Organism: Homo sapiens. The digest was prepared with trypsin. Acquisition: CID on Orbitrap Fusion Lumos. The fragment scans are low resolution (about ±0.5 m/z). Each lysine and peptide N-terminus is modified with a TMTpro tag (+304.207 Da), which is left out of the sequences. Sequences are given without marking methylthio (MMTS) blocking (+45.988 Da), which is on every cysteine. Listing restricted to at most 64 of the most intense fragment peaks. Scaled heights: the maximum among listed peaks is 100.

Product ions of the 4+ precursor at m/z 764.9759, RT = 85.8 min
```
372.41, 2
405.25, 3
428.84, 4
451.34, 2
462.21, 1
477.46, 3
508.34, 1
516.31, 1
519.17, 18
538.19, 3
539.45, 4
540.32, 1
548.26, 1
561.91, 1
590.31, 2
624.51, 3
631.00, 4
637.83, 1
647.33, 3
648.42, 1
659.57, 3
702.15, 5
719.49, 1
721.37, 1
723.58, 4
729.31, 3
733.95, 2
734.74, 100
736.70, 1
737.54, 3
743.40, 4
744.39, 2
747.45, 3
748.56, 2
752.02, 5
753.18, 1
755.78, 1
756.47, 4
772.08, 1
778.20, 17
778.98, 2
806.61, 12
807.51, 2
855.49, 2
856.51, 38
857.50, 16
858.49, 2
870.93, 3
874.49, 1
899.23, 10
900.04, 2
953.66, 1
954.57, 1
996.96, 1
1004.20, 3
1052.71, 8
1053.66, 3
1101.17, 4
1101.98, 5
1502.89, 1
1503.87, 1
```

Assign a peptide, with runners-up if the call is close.
GPGLNLPPPIGGAGPPLGLPKPK (near certain)

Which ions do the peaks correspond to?
  451.34 y1
  539.45 y4^2
  624.51 y6^2
  659.57 b11^2
  723.58 b13^2
  734.74 y17^3
  743.40 b5
  744.39 b5 13C
  752.02 b14^2
  778.20 y9^2
  806.61 y10^2
  856.51 b6
  857.50 b6 13C
  899.23 y13^2
  1004.20 y15^2
  1052.71 y16^2
  1101.17 y17^2
  1502.89 b14
  1503.87 b14 13C

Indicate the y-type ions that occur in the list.
y1, y4, y6, y9, y10, y13, y15, y16 and y17.

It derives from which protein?
Proline-rich protein PRCC (PRCC, Q92733), residues 117 to 139.

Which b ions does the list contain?
b5, b6, b11, b13 and b14.